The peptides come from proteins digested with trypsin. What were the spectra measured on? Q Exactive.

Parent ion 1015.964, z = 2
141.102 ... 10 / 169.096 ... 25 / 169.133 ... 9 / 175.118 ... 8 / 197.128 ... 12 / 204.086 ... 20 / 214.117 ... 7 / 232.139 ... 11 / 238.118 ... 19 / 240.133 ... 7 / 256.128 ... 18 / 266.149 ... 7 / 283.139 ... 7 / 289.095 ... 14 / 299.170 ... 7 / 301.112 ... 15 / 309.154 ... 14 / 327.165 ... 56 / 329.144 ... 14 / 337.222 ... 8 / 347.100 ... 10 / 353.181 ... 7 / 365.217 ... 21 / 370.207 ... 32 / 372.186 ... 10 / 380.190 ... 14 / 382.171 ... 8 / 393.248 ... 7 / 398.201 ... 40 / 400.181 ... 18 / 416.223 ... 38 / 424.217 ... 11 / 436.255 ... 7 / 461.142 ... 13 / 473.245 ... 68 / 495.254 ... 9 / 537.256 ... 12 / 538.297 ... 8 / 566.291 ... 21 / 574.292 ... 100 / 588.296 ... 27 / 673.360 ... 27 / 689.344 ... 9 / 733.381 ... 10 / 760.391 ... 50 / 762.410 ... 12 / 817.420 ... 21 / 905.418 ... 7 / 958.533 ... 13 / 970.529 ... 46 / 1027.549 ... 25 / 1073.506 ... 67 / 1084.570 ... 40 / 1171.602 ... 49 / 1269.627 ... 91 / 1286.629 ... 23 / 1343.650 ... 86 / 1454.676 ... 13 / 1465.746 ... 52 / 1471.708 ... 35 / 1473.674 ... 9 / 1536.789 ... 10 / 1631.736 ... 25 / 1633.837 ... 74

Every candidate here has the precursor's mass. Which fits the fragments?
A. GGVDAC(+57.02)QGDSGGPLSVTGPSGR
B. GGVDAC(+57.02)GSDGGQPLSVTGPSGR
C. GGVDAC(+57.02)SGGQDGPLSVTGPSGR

Option A: GGVDAC(+57.02)QGDSGGPLSVTGPSGR.

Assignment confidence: very high, 99%
Fragment annotation: y1 at 175.12, y2 at 232.14, y4 at 416.22, y5 at 473.25, y6 at 574.29, y7 at 673.36, y8 at 760.39, y10 at 970.53, y11 at 1027.55, y12 at 1084.57, y13 at 1171.60, y14 at 1286.63, y15 at 1343.65, y16 at 1471.71, y17 at 1631.74, b3 at 214.12, b4 at 329.14, b5 at 400.18, y16-NH3 at 1454.68, b5-H2O at 382.17, a5 at 372.19, internal TGP-H2O at 238.12, internal TGP at 256.13, internal C(+57.02)Q at 289.10, internal QGD at 301.11, internal DAC(+57.02) at 347.10, internal C(+57.02)QGD at 461.14